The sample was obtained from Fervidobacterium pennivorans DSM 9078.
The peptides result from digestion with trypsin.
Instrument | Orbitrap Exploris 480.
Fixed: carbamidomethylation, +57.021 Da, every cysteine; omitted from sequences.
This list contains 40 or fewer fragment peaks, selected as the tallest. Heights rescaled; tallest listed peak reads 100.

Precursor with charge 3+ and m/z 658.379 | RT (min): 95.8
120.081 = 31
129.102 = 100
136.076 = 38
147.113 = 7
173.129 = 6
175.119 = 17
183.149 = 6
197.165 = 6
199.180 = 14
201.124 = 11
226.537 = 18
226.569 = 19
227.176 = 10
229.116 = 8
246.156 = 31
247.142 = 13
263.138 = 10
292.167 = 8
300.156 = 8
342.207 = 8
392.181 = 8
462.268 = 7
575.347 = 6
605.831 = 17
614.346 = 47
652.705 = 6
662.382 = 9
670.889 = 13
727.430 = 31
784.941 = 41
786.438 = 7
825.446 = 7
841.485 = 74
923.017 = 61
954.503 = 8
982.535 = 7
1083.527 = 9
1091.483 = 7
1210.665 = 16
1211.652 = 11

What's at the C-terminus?
R, that is, arginine.

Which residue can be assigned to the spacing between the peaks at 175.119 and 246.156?
Observed difference: 71.037. Matching residue: alanine (A). Residue mass: 71.037.

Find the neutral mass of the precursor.
The expression (m/z − 1.00728) × 3 evaluates to 1972.115 Da.

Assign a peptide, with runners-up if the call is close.
KYLDLIPPLRELFEAR
Assignment confidence: high, 99%

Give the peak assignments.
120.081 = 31 [immonium F]
129.102 = 100 [?]
136.076 = 38 [immonium Y]
147.113 = 7 [?]
173.129 = 6 [?]
175.119 = 17 [y1]
183.149 = 6 [?]
197.165 = 6 [?]
199.180 = 14 [internal-LI-CO]
201.124 = 11 [?]
226.537 = 18 [?]
226.569 = 19 [?]
227.176 = 10 [internal-LI]
229.116 = 8 [?]
246.156 = 31 [y2]
247.142 = 13 [?]
263.138 = 10 [?]
292.167 = 8 [b2]
300.156 = 8 [?]
342.207 = 8 [?]
392.181 = 8 [internal-YLD]
462.268 = 7 [b8-NH3++]
575.347 = 6 [?]
605.831 = 17 [y10-NH3++]
614.346 = 47 [y10++]
652.705 = 6 [p-NH3+++]
662.382 = 9 [?]
670.889 = 13 [y11++]
727.430 = 31 [y12++]
784.941 = 41 [y13++]
786.438 = 7 [?]
825.446 = 7 [?]
841.485 = 74 [y14++]
923.017 = 61 [y15++]
954.503 = 8 [?]
982.535 = 7 [?]
1083.527 = 9 [?]
1091.483 = 7 [?]
1210.665 = 16 [y10-NH3]
1211.652 = 11 [?]

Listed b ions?
b2.

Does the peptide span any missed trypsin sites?
Number missed: 2, directly after K1 and R10.

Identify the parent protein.
5'-nucleotidase/2',3'-cyclic phosphodiesterase-like hydrolase (Ferpe_1001, H9UC67), residues 584 to 599.

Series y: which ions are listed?
y1, y2, y10, y11, y12, y13, y14 and y15.